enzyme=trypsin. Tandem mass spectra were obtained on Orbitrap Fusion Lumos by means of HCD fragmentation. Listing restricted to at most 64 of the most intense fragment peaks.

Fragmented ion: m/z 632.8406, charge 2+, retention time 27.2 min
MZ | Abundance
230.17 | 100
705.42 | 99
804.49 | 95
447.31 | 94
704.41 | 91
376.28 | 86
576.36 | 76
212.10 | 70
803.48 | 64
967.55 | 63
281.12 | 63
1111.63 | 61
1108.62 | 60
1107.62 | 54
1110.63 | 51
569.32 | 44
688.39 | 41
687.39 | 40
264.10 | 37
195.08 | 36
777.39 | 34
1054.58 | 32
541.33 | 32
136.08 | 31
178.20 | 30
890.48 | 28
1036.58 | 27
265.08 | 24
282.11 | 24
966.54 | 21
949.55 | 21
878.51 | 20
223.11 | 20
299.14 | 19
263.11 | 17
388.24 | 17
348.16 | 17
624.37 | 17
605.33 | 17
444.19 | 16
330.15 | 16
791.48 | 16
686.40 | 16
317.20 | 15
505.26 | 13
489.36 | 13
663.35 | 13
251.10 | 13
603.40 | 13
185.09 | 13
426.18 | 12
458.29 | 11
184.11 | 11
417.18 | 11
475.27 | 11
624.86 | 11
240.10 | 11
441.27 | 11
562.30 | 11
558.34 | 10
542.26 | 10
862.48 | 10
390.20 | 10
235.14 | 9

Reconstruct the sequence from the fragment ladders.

At charge 2+, a precursor m/z of 632.8406 gives a neutral mass of 1263.667 Da.

The y ladder begins at 19.018 (water plus a proton) and is read from the C-terminus:
y1 376.28: +357.26 = K(+229.16)
y2 447.31: +71.03 = A
y3 576.36: +129.05 = E
y4 704.41: +128.05 = Q
y5 803.48: +99.07 = V
y6 966.54: +163.06 = Y
End of the y ladder to MH+: 298.13 = a gap that this step does not resolve

b series, N-terminal residue first, counted from a proton (1.007):
b2 212.10: +211.09 = a gap that fits N + P (order open)
b3 299.14: +87.04 = S

What the steps support is [211.09 Da]SYVQEAK(+229.16); they leave the rest open.

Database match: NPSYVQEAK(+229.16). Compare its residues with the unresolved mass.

- NP: calculated 211.096, observed 211.09
Its calculated mass is 1263.666 Da, and the precursor gives 1263.667.

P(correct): 0.99
Labelled peaks: 136.08 (immonium Y), 184.11 (a2), 195.08 (b2-NH3), 212.10 (b2), 230.17 (whole tag), 281.12 (b3-H2O), 282.11 (b3-NH3), 299.14 (b3), 330.15 (internal PSY-H2O), 348.16 (internal PSY), 376.28 (y1), 444.19 (b4-H2O), 447.31 (y2), 558.34 (y3-H2O), 576.36 (y3), 686.40 (y4-H2O), 687.39 (y4-NH3), 704.41 (y4), 803.48 (y5), 966.54 (y6)